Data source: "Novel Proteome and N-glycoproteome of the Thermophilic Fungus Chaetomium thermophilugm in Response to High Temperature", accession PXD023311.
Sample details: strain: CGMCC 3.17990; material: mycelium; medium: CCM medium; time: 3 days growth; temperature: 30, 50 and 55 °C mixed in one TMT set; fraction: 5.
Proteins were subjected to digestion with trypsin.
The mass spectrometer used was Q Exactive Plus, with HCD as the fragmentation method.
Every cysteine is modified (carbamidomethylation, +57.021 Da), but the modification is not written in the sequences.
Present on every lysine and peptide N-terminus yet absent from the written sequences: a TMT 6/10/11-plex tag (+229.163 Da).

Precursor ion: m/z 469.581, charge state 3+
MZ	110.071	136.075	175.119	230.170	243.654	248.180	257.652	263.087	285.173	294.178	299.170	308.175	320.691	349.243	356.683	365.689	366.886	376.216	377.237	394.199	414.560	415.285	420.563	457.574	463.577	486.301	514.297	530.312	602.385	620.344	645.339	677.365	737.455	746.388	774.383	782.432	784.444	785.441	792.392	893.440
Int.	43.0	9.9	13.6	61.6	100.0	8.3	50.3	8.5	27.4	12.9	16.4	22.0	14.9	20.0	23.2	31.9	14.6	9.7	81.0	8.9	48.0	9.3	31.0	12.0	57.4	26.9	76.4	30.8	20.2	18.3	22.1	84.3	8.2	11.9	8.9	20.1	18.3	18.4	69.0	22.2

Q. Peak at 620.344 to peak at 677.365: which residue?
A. The gap is 57.021, which matches glycine (G), residue mass 57.021.

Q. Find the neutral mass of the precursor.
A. Using (m/z − 1.00728) × 3, the mass is 1405.721 Da.

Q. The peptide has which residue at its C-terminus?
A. That is glutamate (E).

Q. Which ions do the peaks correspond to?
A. 110.071 is immonium H | 230.170 is tag ion | 257.652 is b2++ | 263.087 is y2 | 299.170 is b3-H2O++ | 308.175 is b3++ | 349.243 is a1 | 356.683 is b4-H2O++ | 365.689 is b4++ | 377.237 is b1 | 394.199 is b5++ | 415.285 is internal GK | 463.577 is parent-H2O+++ | 486.301 is a2 | 514.297 is b2 | 530.312 is internal DGK | 620.344 is y3 | 645.339 is internal DGKD | 677.365 is y4 | 774.383 is y5-H2O | 792.392 is y5 | 893.440 is y6

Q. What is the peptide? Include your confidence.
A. FHTDGKDE
Confidence: 0.99

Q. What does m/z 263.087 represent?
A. m/z 263.087 represents y2, namely the last 2 residues (DE), charge 1+.

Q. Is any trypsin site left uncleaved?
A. 1 skipped, after K6.

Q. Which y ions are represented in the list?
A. y2, y3, y4, y5 and y6.

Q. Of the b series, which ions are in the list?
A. b1, b2, b3, b4 and b5.